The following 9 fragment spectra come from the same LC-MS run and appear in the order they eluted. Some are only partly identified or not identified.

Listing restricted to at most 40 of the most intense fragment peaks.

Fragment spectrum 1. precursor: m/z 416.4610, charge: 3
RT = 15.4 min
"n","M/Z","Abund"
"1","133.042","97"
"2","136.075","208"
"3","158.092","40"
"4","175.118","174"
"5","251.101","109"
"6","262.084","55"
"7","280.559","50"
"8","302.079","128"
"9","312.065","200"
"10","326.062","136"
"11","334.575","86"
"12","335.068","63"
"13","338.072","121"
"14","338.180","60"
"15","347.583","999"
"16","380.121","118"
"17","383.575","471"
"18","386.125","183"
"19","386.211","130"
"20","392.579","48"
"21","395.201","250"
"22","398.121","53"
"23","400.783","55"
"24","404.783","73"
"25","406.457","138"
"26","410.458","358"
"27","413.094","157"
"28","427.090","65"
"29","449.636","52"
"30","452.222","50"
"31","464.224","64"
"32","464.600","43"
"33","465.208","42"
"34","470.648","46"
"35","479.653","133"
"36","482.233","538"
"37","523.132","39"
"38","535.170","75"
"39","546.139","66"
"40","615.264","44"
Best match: no confident match
Measured neutral mass: 1246.361 Da

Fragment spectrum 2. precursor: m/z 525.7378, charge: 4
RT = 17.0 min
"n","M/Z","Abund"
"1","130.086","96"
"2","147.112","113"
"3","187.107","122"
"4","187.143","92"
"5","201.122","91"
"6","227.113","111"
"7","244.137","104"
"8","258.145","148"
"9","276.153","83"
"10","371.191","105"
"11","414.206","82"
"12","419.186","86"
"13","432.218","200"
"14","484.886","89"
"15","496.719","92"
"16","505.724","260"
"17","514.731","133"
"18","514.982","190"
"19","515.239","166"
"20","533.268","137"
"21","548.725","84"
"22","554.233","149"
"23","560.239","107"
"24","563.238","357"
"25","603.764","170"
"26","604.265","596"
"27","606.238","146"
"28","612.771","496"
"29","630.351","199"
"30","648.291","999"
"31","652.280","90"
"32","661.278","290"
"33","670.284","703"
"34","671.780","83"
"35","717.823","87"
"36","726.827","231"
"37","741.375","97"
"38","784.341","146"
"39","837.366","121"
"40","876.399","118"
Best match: SRTSTDLDVDVDQPKEEK + a calcium ion in place of two protons (+37.947 Da) (site open) (prob. 90%)
Measured neutral mass: 2098.922 Da
Fragment annotation: 147.112 y1, 276.153 y2, 505.724 y8(2+), 563.238 y9(2+), 612.771 y10(2+), 670.284 y11(2+), 726.827 y12(2+), 484.886 y12(3+), 244.137 b2, 432.218 b4, 533.268 b5, 648.291 b6, 876.399 b8, 130.086 y1-NH3, 258.145 y2-H2O, 741.375 y6-NH3, 371.191 y6-NH3(2+), 496.719 y8-H2O(2+), 554.233 y9-H2O(2+), 603.764 y10-H2O(2+), 661.278 y11-H2O(2+), 717.823 y12-H2O(2+), 227.113 b2-NH3, 414.206 b4-H2O

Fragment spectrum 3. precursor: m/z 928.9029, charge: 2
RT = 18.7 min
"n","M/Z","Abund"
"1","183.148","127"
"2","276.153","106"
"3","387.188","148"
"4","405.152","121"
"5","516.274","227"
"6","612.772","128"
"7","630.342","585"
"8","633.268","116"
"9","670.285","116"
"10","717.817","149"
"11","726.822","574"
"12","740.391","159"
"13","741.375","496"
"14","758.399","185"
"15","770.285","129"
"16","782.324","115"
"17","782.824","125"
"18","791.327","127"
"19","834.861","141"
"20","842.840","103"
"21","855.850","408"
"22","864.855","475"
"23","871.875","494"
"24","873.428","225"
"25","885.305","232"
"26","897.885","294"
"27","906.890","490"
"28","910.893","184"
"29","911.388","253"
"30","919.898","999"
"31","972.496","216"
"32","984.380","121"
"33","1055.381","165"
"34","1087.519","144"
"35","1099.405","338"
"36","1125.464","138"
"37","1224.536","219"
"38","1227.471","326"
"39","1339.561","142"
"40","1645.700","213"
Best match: no confident match
Measured neutral mass: 1855.791 Da

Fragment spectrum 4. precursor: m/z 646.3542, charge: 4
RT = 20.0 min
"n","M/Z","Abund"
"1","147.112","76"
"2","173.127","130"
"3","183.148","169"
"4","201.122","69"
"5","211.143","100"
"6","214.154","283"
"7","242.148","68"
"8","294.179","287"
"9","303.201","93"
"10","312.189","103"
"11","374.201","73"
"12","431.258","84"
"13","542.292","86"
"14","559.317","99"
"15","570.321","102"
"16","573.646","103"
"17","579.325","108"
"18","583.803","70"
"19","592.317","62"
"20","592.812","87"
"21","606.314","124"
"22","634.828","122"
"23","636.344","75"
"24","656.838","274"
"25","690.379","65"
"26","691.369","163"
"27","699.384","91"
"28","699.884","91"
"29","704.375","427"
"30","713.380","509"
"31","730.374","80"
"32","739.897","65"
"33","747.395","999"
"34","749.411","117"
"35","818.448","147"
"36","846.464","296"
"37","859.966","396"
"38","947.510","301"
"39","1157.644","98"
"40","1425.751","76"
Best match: (+57.02)-ALGTHVIHSTHTLPLTVTSQQGVK (prob. 50%) or ALGTH(+57.02)VIHSTHTLPLTVTSQQGVK (prob. 20%) or another sequence or form (prob. 30%)
Measured neutral mass: 2581.388 Da
Fragment annotation under the best match: 147.112 y1, 303.201 y3, 431.258 y4, 559.317 y5, 747.395 y7, 374.201 y7(2+), 846.464 y8, 947.510 y9, 1157.644 y11, 579.325 y11(2+), 242.148 b2, 636.344 b6, 606.314 b11(2+), 656.838 b12(2+), 1425.751 b13, 713.380 b13(2+), 818.448 b15(2+), 542.292 y5-NH3, 730.374 y7-NH3, 570.321 y11-H2O(2+), 704.375 b13-H2O(2+), 859.966 b16-H2O(2+), 214.154 a2, 173.127 int. TV-CO, 183.148 int. LP-CO, 201.122 int. TV, 211.143 int. LP, 294.179 int. TLP-H2O, 312.189 int. TLP

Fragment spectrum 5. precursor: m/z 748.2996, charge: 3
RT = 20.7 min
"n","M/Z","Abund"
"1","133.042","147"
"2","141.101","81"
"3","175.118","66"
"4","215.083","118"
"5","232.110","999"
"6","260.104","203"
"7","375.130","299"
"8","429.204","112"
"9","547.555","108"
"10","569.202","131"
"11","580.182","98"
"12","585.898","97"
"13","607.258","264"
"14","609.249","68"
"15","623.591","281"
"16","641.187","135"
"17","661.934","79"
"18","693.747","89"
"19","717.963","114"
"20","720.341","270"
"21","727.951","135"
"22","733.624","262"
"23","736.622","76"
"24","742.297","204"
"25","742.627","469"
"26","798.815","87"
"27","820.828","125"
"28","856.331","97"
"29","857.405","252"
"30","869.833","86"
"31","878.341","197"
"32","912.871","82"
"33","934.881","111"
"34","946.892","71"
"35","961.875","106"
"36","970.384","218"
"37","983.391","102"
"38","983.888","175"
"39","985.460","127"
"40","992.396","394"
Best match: C(+57.02)VDIDEC(+57.02)TQVQHLC(+57.02)SQGR with a calcium ion in place of two protons (+37.947 Da) (unlocalised) (prob. 90%)
Measured neutral mass: 2241.877 Da
Fragment annotation: 175.118 y1, 607.258 y5, 720.341 y6, 857.405 y7, 429.204 y7(2+), 985.460 y8, 878.341 y14(2+), 934.881 y15(2+), 623.591 y15(3+), 992.396 y16(2+), 661.934 y16(3+), 260.104 b2, 375.130 b3, 641.187 b5, 869.833 y14-NH3(2+), 983.391 y16-H2O(2+), 983.888 y16-NH3(2+), 133.042 a1, 232.110 a2, 742.297 precursor-H2O(3+), 742.627 precursor-NH3(3+)

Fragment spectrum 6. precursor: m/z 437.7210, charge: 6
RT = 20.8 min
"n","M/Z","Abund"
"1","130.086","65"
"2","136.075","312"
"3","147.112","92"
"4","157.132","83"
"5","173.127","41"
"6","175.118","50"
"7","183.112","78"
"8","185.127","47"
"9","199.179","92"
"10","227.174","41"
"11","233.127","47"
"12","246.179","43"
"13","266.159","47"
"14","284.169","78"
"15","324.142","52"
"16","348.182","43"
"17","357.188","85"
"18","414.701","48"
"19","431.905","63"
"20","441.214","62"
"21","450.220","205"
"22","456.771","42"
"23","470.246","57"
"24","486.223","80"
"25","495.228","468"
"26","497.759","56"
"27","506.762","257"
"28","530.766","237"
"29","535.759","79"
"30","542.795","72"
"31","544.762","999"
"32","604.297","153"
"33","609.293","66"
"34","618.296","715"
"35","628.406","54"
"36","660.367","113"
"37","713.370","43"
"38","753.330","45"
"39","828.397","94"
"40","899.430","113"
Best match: SGSHRPHTEVFPYILADDKWHK via the M+1 peak (prob. 90%)
PTMs: none; Monoisotopic mass: 2619.2983 Da; Cleavages seen: 10 of 21; Measured neutral mass: 2620.282 Da (M+1 peak)
Fragment annotation: 147.112 y1, 284.169 y2, 470.246 y3, 713.370 y5, 357.188 y5(2+), 828.397 y6, 414.701 y6(2+), 899.430 y7, 450.220 y7(2+), 506.762 y8(2+), 495.228 b9(2+), 544.762 b10(2+), 618.296 b11(2+), 130.086 y1-NH3, 266.159 y2-H2O, 348.182 y5-H2O(2+), 441.214 y7-H2O(2+), 497.759 y8-H2O(2+), 604.297 b6-H2O, 486.223 b9-H2O(2+), 535.759 b10-H2O(2+), 609.293 b11-H2O(2+), 157.132 int. LA-CO, 185.127 int. LA, 199.179 int. IL-CO, 227.174 int. IL, 324.142 int. WH, 136.075 immonium Y

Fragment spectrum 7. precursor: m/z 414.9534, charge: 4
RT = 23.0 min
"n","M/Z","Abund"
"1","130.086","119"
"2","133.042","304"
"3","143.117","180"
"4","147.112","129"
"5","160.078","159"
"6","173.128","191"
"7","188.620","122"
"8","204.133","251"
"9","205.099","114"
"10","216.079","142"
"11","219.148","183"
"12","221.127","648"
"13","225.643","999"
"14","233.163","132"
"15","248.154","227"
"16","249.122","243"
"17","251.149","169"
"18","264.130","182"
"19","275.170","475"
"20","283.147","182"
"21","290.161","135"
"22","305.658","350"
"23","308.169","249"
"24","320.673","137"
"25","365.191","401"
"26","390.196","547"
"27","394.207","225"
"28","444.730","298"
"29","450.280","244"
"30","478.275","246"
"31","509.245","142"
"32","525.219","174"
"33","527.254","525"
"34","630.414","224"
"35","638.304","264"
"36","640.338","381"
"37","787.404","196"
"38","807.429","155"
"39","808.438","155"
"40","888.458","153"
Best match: GLHGIC(+57.02)MTFLHN(+0.98)AGK (prob. 99%)
PTMs: carbamidomethylation on C6 and deamidation on N12; Monoisotopic mass: 1655.7912 Da; Cleavages seen: 12 of 14; Measured neutral mass: 1655.784 Da
Fragment annotation: 147.112 y1, 204.133 y2, 275.170 y3, 390.196 y4, 527.254 y5, 264.130 y5(2+), 640.338 y6, 320.673 y6(2+), 787.404 y7, 394.207 y7(2+), 888.458 y8, 444.730 y8(2+), 308.169 b3, 365.191 b4, 478.275 b5, 638.304 b6, 130.086 y1-NH3, 290.161 b3-H2O, 143.117 a2, 450.280 a5, 221.127 int. TF-CO, 249.122 int. TF, 251.149 int. LH, 133.042 immonium C(cam)

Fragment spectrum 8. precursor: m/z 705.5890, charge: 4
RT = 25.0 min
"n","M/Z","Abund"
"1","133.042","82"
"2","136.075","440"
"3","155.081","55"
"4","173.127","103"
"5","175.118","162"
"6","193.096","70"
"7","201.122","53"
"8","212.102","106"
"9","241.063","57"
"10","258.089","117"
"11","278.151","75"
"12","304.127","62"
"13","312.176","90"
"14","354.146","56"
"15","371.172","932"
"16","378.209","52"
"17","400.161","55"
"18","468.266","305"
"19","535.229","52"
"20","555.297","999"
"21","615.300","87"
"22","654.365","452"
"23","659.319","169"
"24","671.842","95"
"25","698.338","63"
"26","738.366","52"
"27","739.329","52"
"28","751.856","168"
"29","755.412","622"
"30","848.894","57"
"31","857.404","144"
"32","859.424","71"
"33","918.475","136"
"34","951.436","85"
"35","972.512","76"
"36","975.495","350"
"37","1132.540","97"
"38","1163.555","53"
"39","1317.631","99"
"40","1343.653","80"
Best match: C(+57.02)PLPGTAAFK(+57.02)EIC(+57.02)PGGMGYTVSGVHR (prob. 55%) or C(+57.02)PLPGTAAFKE(+57.02)IC(+57.02)PGGMGYTVSGVHR (prob. 10%) or another sequence or form (prob. 35%)
Measured neutral mass: 2818.327 Da
Fragment annotation under the best match: 175.118 y1, 312.176 y2, 468.266 y4, 555.297 y5, 278.151 y5(2+), 654.365 y6, 755.412 y7, 378.209 y7(2+), 918.475 y8, 975.495 y9, 1163.555 y11, 1317.631 y13, 659.319 y13(2+), 739.329 y14(2+), 258.089 b2, 371.172 b3, 615.300 b11(2+), 671.842 b12(2+), 751.856 b13(2+), 857.404 b16(2+), 951.436 b18(2+), 848.894 b16-NH3(2+), 133.042 a1, 155.081 int. PG, 173.127 int. TV-CO, 201.122 int. TV, 212.102 int. PGG, 400.161 int. PGGMG, 136.075 immonium Y

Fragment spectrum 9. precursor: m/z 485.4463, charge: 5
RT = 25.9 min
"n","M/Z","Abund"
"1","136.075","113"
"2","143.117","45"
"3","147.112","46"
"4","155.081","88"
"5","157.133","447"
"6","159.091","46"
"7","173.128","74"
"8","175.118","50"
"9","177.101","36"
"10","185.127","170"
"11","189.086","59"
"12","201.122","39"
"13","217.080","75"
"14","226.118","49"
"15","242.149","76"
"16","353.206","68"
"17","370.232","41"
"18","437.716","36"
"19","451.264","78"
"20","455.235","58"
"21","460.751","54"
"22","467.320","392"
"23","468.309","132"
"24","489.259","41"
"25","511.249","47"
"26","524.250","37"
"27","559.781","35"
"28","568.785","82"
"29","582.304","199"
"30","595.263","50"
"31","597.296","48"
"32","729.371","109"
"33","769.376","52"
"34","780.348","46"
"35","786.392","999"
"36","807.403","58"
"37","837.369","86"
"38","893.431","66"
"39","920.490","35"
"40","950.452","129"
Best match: unassigned
Measured neutral mass: 2422.195 Da

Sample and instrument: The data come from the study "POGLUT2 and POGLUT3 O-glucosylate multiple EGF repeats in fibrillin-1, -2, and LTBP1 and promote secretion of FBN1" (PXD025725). Origin (species): Homo sapiens. Digestion enzyme: trypsin. The mass spectrometer used was Q Exactive, with HCD as the fragmentation method.